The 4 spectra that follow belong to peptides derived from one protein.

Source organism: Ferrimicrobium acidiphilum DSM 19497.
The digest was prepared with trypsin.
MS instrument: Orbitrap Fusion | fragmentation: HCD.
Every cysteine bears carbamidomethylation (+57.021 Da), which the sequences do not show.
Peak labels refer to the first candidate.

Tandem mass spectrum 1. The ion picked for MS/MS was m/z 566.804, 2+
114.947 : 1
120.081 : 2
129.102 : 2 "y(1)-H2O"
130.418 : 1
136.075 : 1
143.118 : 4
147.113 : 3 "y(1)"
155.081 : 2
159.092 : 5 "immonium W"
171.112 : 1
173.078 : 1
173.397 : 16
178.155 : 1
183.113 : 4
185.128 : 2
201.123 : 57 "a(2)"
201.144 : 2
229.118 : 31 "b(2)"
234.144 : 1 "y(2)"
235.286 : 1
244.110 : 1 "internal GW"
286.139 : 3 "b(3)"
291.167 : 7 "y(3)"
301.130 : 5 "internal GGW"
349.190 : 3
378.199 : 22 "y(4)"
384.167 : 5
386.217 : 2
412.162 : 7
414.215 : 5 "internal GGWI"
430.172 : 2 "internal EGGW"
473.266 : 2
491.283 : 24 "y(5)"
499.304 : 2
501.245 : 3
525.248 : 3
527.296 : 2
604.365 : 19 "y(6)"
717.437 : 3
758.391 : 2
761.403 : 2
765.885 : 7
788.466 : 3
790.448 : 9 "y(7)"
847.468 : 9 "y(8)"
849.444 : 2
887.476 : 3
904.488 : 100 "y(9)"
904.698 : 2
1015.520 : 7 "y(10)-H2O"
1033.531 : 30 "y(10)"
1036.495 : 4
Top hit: VEGGWILSGSK
Assignment confidence: 99%

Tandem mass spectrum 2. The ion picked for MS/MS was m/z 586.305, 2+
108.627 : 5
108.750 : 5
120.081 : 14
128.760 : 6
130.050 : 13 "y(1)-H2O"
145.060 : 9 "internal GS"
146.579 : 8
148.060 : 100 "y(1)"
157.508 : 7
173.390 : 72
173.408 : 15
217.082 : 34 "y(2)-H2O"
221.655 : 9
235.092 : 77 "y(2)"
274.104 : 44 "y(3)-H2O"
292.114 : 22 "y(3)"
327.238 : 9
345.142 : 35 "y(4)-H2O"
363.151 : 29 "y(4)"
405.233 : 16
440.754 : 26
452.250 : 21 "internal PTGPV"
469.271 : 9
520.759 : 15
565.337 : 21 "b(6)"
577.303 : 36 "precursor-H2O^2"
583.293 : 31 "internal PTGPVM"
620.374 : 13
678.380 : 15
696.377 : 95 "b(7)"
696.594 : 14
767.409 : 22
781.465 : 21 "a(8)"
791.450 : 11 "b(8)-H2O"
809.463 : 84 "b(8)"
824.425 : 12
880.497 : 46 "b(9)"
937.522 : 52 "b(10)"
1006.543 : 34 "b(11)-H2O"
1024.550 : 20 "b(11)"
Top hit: LPTGPVMIAGSE
Assignment confidence: 95%

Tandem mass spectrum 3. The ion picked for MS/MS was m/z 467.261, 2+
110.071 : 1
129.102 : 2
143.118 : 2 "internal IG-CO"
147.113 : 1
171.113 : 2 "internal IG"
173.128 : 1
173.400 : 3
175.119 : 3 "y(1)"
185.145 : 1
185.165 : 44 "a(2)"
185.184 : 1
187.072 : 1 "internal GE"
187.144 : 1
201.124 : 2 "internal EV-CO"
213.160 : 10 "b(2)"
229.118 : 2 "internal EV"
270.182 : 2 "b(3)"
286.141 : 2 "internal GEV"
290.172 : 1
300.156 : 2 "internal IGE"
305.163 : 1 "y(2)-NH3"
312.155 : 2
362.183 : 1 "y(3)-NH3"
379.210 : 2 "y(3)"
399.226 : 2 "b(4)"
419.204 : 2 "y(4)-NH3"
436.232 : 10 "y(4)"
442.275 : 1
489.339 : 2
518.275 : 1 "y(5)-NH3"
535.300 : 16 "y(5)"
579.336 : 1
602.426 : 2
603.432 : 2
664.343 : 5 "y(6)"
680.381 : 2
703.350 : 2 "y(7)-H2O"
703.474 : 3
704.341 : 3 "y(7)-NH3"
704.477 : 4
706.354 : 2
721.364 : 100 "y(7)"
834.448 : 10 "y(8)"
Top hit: VIGEVGGFR
Assignment confidence: 99%

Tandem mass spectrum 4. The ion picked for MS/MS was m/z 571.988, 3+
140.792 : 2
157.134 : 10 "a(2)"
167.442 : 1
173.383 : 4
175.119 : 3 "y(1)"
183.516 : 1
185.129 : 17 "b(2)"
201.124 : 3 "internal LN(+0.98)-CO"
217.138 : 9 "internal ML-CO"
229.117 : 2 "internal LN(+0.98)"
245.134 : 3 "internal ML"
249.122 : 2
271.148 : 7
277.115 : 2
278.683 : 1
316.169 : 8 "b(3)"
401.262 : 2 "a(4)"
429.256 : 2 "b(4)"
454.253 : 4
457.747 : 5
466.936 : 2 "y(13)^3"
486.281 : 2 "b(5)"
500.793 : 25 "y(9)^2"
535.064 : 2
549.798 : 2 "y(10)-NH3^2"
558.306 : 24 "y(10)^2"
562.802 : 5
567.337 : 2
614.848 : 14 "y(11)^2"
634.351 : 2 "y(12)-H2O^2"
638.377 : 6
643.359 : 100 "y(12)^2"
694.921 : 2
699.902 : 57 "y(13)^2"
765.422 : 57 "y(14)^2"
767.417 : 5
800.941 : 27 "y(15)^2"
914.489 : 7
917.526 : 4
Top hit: LAMLGLN(+0.98)SMRPIVAAR
Assignment confidence: 98%

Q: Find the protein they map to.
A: Acyl-CoA dehydrogenase (mmgC3, A0A0D8FUZ2).

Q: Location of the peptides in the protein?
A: LPTGPVMIAGSE (92-103), VEGGWILSGSK (146-156), VIGEVGGFR (228-236), LAMLGLNSMRPIVAAR (237-252).

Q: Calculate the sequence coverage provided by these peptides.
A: The peptides include 48 of the 391 residues of the protein (12%).